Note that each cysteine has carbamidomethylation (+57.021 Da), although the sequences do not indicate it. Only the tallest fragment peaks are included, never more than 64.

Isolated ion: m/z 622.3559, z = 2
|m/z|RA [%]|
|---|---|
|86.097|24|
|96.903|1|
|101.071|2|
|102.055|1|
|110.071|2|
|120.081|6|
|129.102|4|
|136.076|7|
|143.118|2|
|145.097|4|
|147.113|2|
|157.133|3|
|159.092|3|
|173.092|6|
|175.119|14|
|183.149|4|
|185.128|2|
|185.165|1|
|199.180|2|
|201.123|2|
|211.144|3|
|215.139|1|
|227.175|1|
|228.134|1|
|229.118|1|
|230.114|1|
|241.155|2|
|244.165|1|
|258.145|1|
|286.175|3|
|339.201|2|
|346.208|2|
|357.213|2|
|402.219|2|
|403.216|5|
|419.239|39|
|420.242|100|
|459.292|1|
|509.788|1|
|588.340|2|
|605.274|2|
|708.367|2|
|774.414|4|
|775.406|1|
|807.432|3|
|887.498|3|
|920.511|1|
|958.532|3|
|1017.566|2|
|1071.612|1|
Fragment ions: 147.113 is y1; 346.208 is y3; 459.292 is y4; 588.340 is y5; 774.414 is y6; 887.498 is y7; 958.532 is y8; 1071.612 is y9; 173.092 is b2; 286.175 is b3; 357.213 is b4; 129.102 is y1-18; 258.145 is y2-17; 339.201 is b4-18; 145.097 is a2; 86.097 is L/I immonium; 101.071 is Q immonium; 102.055 is E immonium; 159.092 is W immonium
What it could be: {"TAIALWELAQK": "99%"}
Mods: none; Calculated mass: 1242.6972 Da; Precursor error: +0.0 ppm; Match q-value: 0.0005; Peptide ends: one end was not made by the enzyme

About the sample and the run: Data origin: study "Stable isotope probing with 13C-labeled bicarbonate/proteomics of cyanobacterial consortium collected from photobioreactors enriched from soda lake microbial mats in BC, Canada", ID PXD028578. The sample comes from Phormidium sp. OSCR. Enzyme: trypsin. Acquisition: HCD on Q Exactive.